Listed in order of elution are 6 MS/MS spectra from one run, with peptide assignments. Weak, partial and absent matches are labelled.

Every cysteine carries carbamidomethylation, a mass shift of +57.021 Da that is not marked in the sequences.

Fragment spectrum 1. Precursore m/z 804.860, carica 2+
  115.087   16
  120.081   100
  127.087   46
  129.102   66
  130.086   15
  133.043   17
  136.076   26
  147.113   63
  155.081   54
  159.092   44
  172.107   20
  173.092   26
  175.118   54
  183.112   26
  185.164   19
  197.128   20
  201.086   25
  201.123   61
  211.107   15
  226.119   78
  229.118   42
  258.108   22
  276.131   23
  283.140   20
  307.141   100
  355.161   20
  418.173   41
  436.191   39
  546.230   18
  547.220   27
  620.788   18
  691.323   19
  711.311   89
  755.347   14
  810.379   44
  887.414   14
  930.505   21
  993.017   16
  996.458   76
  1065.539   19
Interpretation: AEGPQEWVFQECK at M+1
Conf.: probable, 90%
PTMs: only the fixed ones; Explained intensity: 69%; Taxon: Homo sapiens; Observed mass: 1607.705 Da (M+1 peak); Order taken from the database: A1-E2, Q5-E6, F9-E11
Assigned peaks: 120.081 is immonium F, 307.141 is y2, 711.311 is y5, 226.119 is int PQ, 996.458 is y7, 129.102 is y1-H2O, 147.113 is y1, 155.081 is int GP, 127.087 is int GP-CO, 810.379 is y6, 159.092 is immonium W, 418.173 is y3-H2O, 547.220 is y4-NH3, 173.092 is a2, 201.086 is b2, 276.131 is int FQ, 258.108 is b3, 283.140 is int GPQ, 355.161 is b4, 546.230 is y4-H2O, 133.043 is immonium C(cam), 130.086 is y1-NH3

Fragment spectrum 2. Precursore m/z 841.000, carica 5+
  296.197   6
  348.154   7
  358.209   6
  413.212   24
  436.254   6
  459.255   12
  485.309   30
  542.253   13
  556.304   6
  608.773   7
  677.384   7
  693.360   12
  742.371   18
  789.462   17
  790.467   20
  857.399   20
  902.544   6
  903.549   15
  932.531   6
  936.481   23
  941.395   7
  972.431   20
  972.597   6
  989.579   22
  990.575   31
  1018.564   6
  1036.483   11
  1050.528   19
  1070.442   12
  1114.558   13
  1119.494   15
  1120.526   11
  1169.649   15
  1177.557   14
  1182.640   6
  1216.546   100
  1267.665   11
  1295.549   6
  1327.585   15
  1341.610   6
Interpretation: LTAAQALTHPFFEPFRDPEEETEAQQPFDDSLEHEK at M+1
Conf.: possible, 60%
Observed mass: 4199.964 Da (M+1 peak)
Assigned peaks: 1216.546 is y10, 413.212 is y3, 857.399 is y7, 972.431 is y8, 742.371 is y6, 1327.585 is y11-NH3, 1119.494 is y9, 542.253 is y4, 608.773 is y10++, 556.304 is b6
Probably co-isolated: RYTIAALLSPYSYSTTAVVTNPK [z=3] - 358.209 is y3, 459.255 is y4, 789.462 is b7, 902.544 is b8, 989.579 is b9

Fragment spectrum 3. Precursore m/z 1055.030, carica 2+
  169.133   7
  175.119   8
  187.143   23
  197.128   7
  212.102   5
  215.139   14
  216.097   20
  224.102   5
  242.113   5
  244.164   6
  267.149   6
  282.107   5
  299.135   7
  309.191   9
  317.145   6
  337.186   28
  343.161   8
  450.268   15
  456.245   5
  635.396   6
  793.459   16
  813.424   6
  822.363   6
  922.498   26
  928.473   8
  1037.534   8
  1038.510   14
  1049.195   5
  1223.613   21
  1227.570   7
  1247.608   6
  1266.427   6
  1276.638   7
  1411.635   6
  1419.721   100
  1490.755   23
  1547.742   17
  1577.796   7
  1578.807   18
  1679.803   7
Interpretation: TISQ(+0.98)TSAPVWDESASFLIR
Conf.: likely, 65%
Could also be: TISQTSAPVWDESASFLIR at M+1 - unlikely, 35%
A deamidated peptide is hard to tell from a heavier isotope of the unmodified one.
Taxon: Homo sapiens; Observed mass: 2108.045 Da
Assigned peaks, taking the likeliest candidate: 1419.721 is y12, 922.498 is y8, 187.143 is a2, 1490.755 is y13, 1223.613 is y10, 793.459 is y7, 215.139 is b2, 1037.534 is y9, 175.119 is y1, 1577.796 is y14, 197.128 is b2-H2O, 635.396 is y5

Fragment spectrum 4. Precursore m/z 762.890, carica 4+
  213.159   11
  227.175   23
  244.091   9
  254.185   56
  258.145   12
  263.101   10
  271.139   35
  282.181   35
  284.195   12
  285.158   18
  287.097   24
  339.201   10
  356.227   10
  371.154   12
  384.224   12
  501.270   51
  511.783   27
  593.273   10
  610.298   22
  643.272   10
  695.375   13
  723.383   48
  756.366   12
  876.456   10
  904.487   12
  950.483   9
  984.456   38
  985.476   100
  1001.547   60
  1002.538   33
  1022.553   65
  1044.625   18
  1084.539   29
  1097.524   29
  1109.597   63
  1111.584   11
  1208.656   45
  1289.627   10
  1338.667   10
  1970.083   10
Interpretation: KGNFYIFDVLDQDGNIVSPSEIQAHLK at M+1
Conf.: likely, 70%
Could also be: KGNFYIFDVLDQDGN(+0.98)IVSPSEIQAHLK - unlikely, 10%; KGNFYIFDVLDQ(+0.98)DGNIVSPSEIQAHLK - unlikely, 10%
Taxon: Homo sapiens; Observed mass: 3047.531 Da (M+1 peak)
Assigned peaks, taking the likeliest candidate: 985.476 is b8, 1022.553 is y9, 1109.597 is y10, 723.383 is b6, 1208.656 is y11, 1084.539 is b9, 511.783 is y9++, 287.097 is int DGN, 610.298 is b5, 384.224 is int GNIV, 593.273 is b5-NH3

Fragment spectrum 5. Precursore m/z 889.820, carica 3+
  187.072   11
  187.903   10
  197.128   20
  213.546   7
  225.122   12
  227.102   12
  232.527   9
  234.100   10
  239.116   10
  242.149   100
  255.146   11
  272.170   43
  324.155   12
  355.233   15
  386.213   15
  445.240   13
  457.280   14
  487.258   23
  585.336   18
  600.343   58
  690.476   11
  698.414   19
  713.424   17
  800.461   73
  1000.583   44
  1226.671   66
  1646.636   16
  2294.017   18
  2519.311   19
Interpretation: LQLPVFLQQMQNPESLSILTNPR at M+1
Conf.: probable, 90%
PTMs: none; Explained intensity: 79%; Taxon: Homo sapiens; Observed mass: 2666.438 Da (M+1 peak); Order taken from the database: L1-Q2, P4-F6, L7-N12, P13-E14, P22-R23
Assigned peaks: 242.149 is b2, 800.461 is y7, 1226.671 is y11, 600.343 is y5, 1000.583 is y9, 272.170 is y2, 487.258 is y4, 197.128 is int PV, 698.414 is b6, 585.336 is int PVFLQ, 713.424 is y6, 386.213 is y3, 355.233 is b3, 457.280 is y8++, 227.102 is int PE, 225.122 is b2-NH3, 255.146 is y2-NH3

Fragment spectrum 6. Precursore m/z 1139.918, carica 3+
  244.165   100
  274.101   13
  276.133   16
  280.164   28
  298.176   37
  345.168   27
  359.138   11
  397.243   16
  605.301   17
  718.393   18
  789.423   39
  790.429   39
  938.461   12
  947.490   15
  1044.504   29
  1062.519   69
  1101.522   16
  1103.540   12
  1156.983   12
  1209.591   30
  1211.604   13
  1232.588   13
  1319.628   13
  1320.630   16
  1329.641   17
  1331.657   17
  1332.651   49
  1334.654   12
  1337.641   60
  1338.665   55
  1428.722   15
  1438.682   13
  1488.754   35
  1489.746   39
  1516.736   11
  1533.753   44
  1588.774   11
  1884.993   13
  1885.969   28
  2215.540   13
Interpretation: HPQELLASADFQPVPSIVGVNNN(+0.98)EFGWLIPK
Conf.: unlikely, 35%
Could also be: HPQELLASADFQPVPSIVGVN(+0.98)NNEFGWLIPK - unlikely, 30%; HPQELLASADFQPVPSIVGVNN(+0.98)NEFGWLIPK - unlikely, 25%
Too few site-determining ions to place the modification firmly.
Taxon: Homo sapiens; Observed mass: 3416.732 Da
Assigned peaks, taking the likeliest candidate: 244.165 is y2, 1062.519 is b10, 1337.641 is b12, 1332.651 is y11, 1533.753 is b14, 790.429 is b7 isotope, 1489.746 is y13 isotope, 789.423 is b7, 298.176 is int PSI, 1488.754 is y13, 1209.591 is b11, 1044.504 is b10-H2O, 280.164 is int PSI-H2O, 345.168 is b3-H2O, 718.393 is b6, 605.301 is b5, 397.243 is int VPSI, 276.133 is int FQ, 1320.630 is b12-NH3, 947.490 is b9, 274.101 is int SAD, 1884.993 is y17, 1319.628 is b12-H2O, 1516.736 is b14-NH3

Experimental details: Sample: Homo sapiens. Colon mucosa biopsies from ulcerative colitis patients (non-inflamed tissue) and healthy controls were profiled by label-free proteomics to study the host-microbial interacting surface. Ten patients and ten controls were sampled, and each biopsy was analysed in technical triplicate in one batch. Sample details: material: colon mucosa biopsy (sigmoid); clinical group: healthy control; method: nanoLC C18, Q Exactive Plus, positive DDA, label-free. The digesting enzyme was trypsin. Peptide fragmentation: HCD.